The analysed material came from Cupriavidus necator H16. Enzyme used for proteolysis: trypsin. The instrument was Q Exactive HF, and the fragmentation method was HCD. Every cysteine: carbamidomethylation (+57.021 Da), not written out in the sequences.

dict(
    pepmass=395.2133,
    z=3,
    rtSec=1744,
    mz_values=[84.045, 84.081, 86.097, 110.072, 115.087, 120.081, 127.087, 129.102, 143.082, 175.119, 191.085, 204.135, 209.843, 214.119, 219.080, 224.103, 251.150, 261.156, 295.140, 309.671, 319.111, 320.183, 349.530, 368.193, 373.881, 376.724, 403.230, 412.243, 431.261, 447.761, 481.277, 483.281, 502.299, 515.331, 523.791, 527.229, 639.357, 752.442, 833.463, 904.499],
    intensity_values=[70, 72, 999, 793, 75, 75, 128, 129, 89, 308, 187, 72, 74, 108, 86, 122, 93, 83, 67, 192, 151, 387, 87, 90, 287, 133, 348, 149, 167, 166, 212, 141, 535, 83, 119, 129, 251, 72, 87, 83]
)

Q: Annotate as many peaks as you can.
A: {"y1": 175.119, "y3": 403.230, "y4": 502.299, "y5": 639.357, "y5²⁺": 320.183, "y6": 752.442, "y6²⁺": 376.724, "y7²⁺": 412.243, "y8²⁺": 447.761, "y9²⁺": 483.281, "b2": 219.080, "b5-CH4SO": 368.193, "b6-CH4SO": 481.277, "a2": 191.085, "parent-CH4SO³⁺": 373.881, "int(AA-CO)": 115.087, "int(AA)": 143.082, "int(AAA)": 214.119, "int(LH)": 251.150, "imm L/I": 86.097, "imm H": 110.072}

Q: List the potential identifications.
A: {"M(ox)AAAALHVLDR": 0.99}

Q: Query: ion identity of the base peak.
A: Peak m/z 86.097 -> imm L/I: the immonium ion of leucine or isoleucine.

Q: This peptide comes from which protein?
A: Carbamoyltransferase HypF homolog (hypF1, P45805), residues 171 to 181.

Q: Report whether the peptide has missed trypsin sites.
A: Zero.